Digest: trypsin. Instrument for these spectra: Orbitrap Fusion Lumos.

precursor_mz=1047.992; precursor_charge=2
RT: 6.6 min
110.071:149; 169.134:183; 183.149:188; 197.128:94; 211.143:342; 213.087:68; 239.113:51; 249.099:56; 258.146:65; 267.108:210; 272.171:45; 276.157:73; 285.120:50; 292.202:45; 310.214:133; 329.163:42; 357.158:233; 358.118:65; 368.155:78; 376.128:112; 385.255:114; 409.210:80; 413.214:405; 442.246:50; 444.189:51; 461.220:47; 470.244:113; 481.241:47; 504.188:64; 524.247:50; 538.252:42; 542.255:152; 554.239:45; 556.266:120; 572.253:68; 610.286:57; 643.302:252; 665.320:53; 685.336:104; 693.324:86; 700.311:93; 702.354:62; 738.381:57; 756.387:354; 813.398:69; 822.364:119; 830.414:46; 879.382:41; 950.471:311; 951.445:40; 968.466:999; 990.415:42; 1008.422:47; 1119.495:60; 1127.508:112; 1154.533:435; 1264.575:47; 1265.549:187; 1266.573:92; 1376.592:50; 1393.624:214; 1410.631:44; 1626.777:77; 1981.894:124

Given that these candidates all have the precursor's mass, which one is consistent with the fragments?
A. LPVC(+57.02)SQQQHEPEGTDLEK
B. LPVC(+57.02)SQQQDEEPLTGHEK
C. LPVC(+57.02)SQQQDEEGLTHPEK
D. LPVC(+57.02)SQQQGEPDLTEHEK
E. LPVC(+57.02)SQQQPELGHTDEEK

The answer is LPVC(+57.02)SQQQGEPDLTEHEK, option D.

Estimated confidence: 99%
Marked peaks: y2 (276.157), y3 (413.214), y4 (542.255), y5 (643.302), y6 (756.387), y8 (968.466), y10 (1154.533), y12 (1410.631), y17 (1981.894), b2 (211.143), b3 (310.214), b4 (470.244), b6 (685.336), b7 (813.398), b10 (1127.508), y2-18 (258.146), y4-18 (524.247), y6-18 (738.381), y8-18 (950.471), y8-17 (951.445), y11-18 (1264.575), y11-17 (1265.549), y12-17 (1393.624), b3-18 (292.202), a2 (183.149), a4 (442.246), int(PV-28) (169.134), int(PV) (197.128), int(PD) (213.087), int(EH-28) (239.113), int(EH-18) (249.099), int(EH) (267.108), int(PVC(+57.02)) (357.158), int(C(+57.02)SQ-18) (358.118), int(TEH) (368.155), int(C(+57.02)SQ) (376.128), int(PVC(+57.02)S) (444.189), int(LTEH) (481.241), int(C(+57.02)SQQ) (504.188), int(PVC(+57.02)SQ) (572.253), int(PDLTEH) (693.324), int(PVC(+57.02)SQQ) (700.311), H immonium (110.071)